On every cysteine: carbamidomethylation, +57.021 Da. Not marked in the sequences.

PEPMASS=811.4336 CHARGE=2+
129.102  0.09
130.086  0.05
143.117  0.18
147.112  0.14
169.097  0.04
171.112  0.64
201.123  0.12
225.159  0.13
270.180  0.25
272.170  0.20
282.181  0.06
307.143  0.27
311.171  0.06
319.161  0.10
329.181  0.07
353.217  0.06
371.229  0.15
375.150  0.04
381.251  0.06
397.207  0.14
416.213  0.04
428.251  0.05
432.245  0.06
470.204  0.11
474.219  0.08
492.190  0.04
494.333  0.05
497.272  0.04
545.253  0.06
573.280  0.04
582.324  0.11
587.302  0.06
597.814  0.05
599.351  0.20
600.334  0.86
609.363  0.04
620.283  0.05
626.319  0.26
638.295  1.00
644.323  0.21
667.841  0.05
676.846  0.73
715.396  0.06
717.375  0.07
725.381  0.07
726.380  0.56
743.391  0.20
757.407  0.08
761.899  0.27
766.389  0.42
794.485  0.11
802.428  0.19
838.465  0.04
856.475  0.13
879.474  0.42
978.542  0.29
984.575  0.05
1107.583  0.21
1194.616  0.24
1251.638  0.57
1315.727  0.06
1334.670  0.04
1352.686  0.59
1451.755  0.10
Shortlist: {"VAVTGSEVLKPAYCK": "secure, 99%"}
Formula: C72H120N18O22S
Intensity explained: 78%
Cleavages seen: 13 of 14
Observed mass: 1620.853 Da
Order taken from the database: P11-A12
Marked peaks:
- 147.11: y1
- 307.14: y2
- 470.20: y3
- 638.30: y5
- 766.39: y6
- 879.47: y7
- 978.54: y8
- 1107.58: y9
- 1194.62: y10
- 597.81: y10(2+)
- 1251.64: y11
- 626.32: y11(2+)
- 1352.69: y12
- 676.85: y12(2+)
- 1451.76: y13
- 726.38: y13(2+)
- 761.90: y14(2+)
- 171.11: b2
- 270.18: b3
- 371.23: b4
- 428.25: b5
- 644.32: b7
- 743.39: b8
- 856.48: b9
- 984.58: b10
- 1315.73: b13
- 129.10: y1-H2O
- 130.09: y1-NH3
- 1334.67: y12-H2O
- 667.84: y12-H2O(2+)
- 717.38: y13-H2O(2+)
- 353.22: b4-H2O
- 497.27: b6-H2O
- 725.38: b8-H2O
- 838.47: b9-H2O
- 143.12: a2
- 715.40: a8
- 802.43: parent-H2O(2+)
- 169.10: internal PA
- 201.12: internal VT
- 329.18: internal AVTG
- 375.15: internal TGSE
- 492.19: internal PAYC

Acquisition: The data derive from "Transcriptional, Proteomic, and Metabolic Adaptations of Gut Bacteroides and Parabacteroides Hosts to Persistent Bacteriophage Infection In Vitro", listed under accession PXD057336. Protease: trypsin. Instrument = Orbitrap Exploris 480; fragmentation = HCD.